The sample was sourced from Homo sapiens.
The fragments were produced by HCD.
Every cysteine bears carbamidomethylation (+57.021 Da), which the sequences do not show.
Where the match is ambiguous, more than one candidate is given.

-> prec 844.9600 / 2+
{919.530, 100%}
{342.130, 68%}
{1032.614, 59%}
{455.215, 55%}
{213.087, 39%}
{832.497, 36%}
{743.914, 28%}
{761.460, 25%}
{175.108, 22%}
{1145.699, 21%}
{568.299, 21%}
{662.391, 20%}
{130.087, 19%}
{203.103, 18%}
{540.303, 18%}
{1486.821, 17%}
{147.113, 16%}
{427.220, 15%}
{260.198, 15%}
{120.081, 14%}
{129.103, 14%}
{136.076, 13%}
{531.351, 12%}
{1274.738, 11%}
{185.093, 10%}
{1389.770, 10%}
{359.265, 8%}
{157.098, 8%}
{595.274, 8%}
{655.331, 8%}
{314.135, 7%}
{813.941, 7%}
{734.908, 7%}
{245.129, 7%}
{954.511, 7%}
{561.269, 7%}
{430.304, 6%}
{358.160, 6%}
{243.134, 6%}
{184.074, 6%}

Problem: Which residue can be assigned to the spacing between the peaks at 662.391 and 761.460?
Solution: The step is 99.069; valine (V) has residue mass 99.068 and matches it.

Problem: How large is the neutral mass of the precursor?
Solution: The neutral mass is 1687.905 Da, from (m/z − 1.00728) × 2.

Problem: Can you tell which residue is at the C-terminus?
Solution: Lysine (K).

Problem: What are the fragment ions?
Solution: 147.113 y1; 260.198 y2; 359.265 y3; 430.304 y4; 531.351 y5; 662.391 y6; 761.460 y7; 832.497 y8; 919.530 y9; 1032.614 y10; 1145.699 y11; 1274.738 y12; 1389.770 y13; 1486.821 y14; 743.914 y14^2+; 203.103 b2; 129.103 y1-18; 130.087 y1-17; 734.908 y14-18^2+; 185.093 b2-18; 175.108 a2; 213.087 int(PD); 243.134 int(EL); 314.135 int(TPD); 342.130 int(PDE); 358.160 int(DEL); 455.215 int(PDEL); 568.299 int(PDELL); 655.331 int(PDELLS)

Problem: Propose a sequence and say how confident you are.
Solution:
* TTPDELLSAVMTAVLK | secure

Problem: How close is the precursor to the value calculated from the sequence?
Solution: The theoretical m/z is 844.9606, which gives an error of -0.7 ppm.